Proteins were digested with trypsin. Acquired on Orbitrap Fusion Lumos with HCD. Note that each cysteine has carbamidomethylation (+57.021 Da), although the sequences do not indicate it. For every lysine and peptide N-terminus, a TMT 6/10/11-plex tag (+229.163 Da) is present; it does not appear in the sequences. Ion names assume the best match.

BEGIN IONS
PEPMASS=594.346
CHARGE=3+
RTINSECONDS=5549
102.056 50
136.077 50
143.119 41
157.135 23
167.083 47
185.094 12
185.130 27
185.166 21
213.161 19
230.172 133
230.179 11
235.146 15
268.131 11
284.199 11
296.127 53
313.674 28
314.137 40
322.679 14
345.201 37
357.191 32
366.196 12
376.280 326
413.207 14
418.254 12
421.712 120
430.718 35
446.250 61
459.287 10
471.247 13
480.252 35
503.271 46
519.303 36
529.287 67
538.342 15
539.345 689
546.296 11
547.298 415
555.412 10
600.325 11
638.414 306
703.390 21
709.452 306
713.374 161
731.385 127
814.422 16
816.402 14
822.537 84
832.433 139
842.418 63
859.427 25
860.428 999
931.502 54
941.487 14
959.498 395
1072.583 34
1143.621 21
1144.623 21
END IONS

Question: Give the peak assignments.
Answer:
| m/z | ion |
|---|---|
| 376.280 | y1+ +K |
| 539.345 | y2+ +Y |
| 638.414 | y3+ +V |
| 709.452 | y4+ +A |
| 822.537 | y5+ +L |
| 345.201 | b1+ +D |
| 446.250 | b2+ +T |
| 547.298 | b3+ +T |
| 731.385 | b5+ +PS |
| 860.428 | b6+ +Q[Deamidated] |
| 959.498 | b7+ +V |
| 1072.583 | b8+ +L |
| 1143.621 | b9+ +A |
| 529.287 | b3-H2O+ |
| 713.374 | b5-H2O+ |
| 842.418 | b6-H2O+ |
| 941.487 | b7-H2O+ |
| 418.254 | a2+ |
| 519.303 | a3+ |
| 703.390 | a5+ |
| 832.433 | a6+ |
| 931.502 | a7+ |
| 157.135 | LA-CO internal |
| 167.083 | PS-H2O internal |
| 185.094 | PS internal |
| 185.130 | LA internal |
| 185.166 | VL-CO internal |
| 213.161 | VL internal |
| 284.199 | VLA internal |
| 296.127 | PSQ[Deamidated]-H2O internal |
| 314.137 | PSQ[Deamidated] internal |
| 413.207 | PSQ[Deamidated]V internal |
| 136.077 | Imm-Y |
| 230.172 | cleaved tag |
| 1144.623 | b9+ isotope |

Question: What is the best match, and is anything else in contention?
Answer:
#1 DTTPSQ[Deamidated]VLAVYK	99%

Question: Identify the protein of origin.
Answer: Pyruvate:ferredoxin oxidoreductase (Dhaf_0054, B8FY18), residues 367 to 378.